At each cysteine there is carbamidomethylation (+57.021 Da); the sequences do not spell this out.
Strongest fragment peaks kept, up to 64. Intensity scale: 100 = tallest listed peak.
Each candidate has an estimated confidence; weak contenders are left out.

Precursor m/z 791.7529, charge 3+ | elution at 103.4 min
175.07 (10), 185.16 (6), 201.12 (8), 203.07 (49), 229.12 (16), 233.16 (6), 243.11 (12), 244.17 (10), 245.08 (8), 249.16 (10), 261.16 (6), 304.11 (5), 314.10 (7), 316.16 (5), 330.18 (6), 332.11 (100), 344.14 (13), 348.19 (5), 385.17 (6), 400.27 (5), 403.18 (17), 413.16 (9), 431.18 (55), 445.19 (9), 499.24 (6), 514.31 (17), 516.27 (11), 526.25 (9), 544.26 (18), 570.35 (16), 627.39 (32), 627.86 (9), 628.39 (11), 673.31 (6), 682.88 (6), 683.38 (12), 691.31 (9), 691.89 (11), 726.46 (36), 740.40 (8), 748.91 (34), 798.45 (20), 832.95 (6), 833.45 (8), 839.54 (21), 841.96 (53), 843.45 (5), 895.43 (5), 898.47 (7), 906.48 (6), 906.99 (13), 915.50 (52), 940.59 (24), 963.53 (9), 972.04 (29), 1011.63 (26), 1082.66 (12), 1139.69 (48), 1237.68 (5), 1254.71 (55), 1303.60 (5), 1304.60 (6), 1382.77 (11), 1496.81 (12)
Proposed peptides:
* SDEVLFSVNQN(deam)GAATIVLNRPK: almost certain
Modifications: deamidation on N11 | Formula: C103H169N29O35 | Theoretical neutral mass: 2372.2336 Da | Explained intensity: 91% | Cleavages seen: 19 of 21 | From protein: 3-hydroxyisobutyryl-CoA hydrolase (BATR1942_02830, A0ABN3Z7M7) | Protein positions: 2-23 | Observed mass: 2372.237 Da | Order not shown by the fragments: S1-D2, P21-K22
Fragment ions:
- 175.07: a2
- 201.12: int(EV-CO)
- 203.07: b2
- 229.12: int(EV)
- 233.16: int(LF-CO)
- 243.11: int(NQ)
- 244.17: y2
- 245.08: int(DE)
- 261.16: int(LF)
- 304.11: a3
- 314.10: b3-H2O
- 330.18: int(LFS-H2O)
- 332.11: b3
- 344.14: int(DEV)
- 348.19: int(LFS)
- 400.27: y3
- 403.18: a4
- 413.16: b4-H2O
- 431.18: b4
- 514.31: y4
- 516.27: a5
- 526.25: b5-H2O
- 544.26: b5
- 570.35: y11++
- 627.39: y5
- 627.86: y12++
- 673.31: b6-H2O
- 682.88: y13-H2O++
- 683.38: y13-NH3++
- 691.89: y13++
- 726.46: y6
- 740.40: y14-NH3++
- 748.91: y14++
- 798.45: y15++
- 832.95: y16-H2O++
- 833.45: y16-NH3++
- 839.54: y7
- 841.96: y16++
- 906.99: y17-NH3++
- 915.50: y17++
- 940.59: y8
- 963.53: y18-NH3++
- 972.04: y18++
- 1011.63: y9
- 1082.66: y10
- 1139.69: y11
- 1237.68: y12-NH3
- 1254.71: y12
- 1382.77: y13
- 1496.81: y14

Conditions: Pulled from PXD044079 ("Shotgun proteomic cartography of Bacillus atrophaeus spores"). The specimen is from Bacillus atrophaeus ATCC 9372. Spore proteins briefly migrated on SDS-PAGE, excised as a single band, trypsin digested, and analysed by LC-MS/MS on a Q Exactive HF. Sample details: strain: ATCC 9372; material: spores; extract: SDS-PAGE single band, trypsin digest. Proteins were cut into peptides with trypsin. The instrument was Q Exactive HF.